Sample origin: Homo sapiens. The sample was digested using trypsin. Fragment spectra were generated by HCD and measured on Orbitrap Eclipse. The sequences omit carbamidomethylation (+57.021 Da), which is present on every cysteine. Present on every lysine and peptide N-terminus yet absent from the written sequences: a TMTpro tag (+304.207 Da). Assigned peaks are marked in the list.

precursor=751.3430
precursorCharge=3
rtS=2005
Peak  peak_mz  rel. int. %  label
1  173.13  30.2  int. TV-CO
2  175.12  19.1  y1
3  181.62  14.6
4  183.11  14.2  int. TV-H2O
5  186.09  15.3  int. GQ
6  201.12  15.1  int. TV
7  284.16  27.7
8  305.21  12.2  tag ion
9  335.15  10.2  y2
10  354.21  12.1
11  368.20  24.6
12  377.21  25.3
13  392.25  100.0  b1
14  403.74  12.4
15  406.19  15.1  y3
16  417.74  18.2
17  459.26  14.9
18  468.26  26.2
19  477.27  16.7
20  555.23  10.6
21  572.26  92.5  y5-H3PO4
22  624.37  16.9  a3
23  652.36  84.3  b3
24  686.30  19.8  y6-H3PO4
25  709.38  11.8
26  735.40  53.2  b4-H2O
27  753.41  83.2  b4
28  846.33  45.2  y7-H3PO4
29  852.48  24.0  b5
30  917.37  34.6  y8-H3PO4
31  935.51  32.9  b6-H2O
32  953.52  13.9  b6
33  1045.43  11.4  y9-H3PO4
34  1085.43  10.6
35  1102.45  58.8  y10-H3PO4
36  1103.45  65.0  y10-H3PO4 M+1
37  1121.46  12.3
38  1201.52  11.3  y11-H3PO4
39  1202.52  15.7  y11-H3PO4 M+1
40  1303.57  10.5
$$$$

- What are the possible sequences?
    SPYTVTVGQACNPS[Phospho]ACR	0.99

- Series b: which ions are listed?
  b1, b3, b4, b5 and b6.

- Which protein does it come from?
  Filamin-A (FLNA, P21333), residues 468 to 484.

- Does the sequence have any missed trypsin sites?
  No.

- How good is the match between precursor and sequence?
  With a calculated m/z of 751.3435, the error comes to -0.7 ppm.